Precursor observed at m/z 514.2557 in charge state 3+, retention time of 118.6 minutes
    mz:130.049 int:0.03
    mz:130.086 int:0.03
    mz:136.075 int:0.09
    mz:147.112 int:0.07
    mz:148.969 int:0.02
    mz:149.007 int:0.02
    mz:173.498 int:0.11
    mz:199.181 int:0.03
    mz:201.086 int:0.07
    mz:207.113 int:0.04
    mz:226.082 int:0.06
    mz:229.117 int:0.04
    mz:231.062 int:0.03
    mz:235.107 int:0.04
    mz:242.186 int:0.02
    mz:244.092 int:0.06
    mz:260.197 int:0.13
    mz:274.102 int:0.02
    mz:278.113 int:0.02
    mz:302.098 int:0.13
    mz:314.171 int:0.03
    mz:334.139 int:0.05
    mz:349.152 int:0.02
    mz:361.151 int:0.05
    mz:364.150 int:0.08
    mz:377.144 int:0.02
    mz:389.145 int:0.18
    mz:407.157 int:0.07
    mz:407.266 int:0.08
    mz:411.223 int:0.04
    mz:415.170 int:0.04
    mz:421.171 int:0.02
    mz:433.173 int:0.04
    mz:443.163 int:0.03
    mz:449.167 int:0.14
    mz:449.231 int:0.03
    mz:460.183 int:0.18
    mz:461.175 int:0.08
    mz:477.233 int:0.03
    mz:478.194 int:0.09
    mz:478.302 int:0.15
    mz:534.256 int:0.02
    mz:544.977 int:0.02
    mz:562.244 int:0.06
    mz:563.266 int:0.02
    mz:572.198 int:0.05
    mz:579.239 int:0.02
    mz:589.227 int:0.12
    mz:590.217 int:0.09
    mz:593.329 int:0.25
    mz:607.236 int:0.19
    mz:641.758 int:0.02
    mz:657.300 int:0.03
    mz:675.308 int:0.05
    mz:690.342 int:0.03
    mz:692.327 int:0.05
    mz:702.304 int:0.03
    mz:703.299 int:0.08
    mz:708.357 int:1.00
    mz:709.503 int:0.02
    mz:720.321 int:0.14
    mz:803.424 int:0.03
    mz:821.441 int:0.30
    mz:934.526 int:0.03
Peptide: ENYAELLDDAFLK
Certainty: near certain
Next best: none
Mods: none | Molecular formula: C70H105N15O24 | Monoisotopic mass: 1539.7457 Da | Mass error: -0.3 ppm | Intensity explained: 82% | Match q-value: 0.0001 | Measured neutral mass: 1539.745 Da
Fragment matches: 147.112 -> y1+ | 260.197 -> y2+ | 407.266 -> y3+ | 478.302 -> y4+ | 593.329 -> y5+ | 708.357 -> y6+ | 821.441 -> y7+ | 411.223 -> y7++ | 934.526 -> y8+ | 244.092 -> b2+ | 407.157 -> b3+ | 478.194 -> b4+ | 607.236 -> b5+ | 720.321 -> b6+ | 130.086 -> y1-NH3+ | 242.186 -> y2-H2O+ | 690.342 -> y6-H2O+ | 803.424 -> y7-H2O+ | 226.082 -> b2-H2O+ | 389.145 -> b3-H2O+ | 460.183 -> b4-H2O+ | 589.227 -> b5-H2O+ | 702.304 -> b6-H2O+ | 703.299 -> b6-NH3+ | 579.239 -> a5+ | 692.327 -> a6+ | 201.086 -> AE internal | 207.113 -> YA-CO internal | 229.117 -> LD internal | 231.062 -> DD internal | 235.107 -> YA internal | 278.113 -> NY internal | 302.098 -> DDA internal | 314.171 -> AEL internal | 334.139 -> DAF internal | 349.152 -> NYA internal | 364.150 -> YAE internal | 449.167 -> DDAF internal | 477.233 -> YAEL internal | 136.075 -> imm. Y

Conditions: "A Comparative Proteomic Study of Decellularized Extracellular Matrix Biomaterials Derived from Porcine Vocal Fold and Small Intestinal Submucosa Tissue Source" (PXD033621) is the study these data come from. The sample was taken from Sus scrofa. Experimental condition: material: small intestinal submucosa; treatment: decellularized (commercial). Digestion was done with trypsin. Acquisition instrument: Orbitrap Fusion.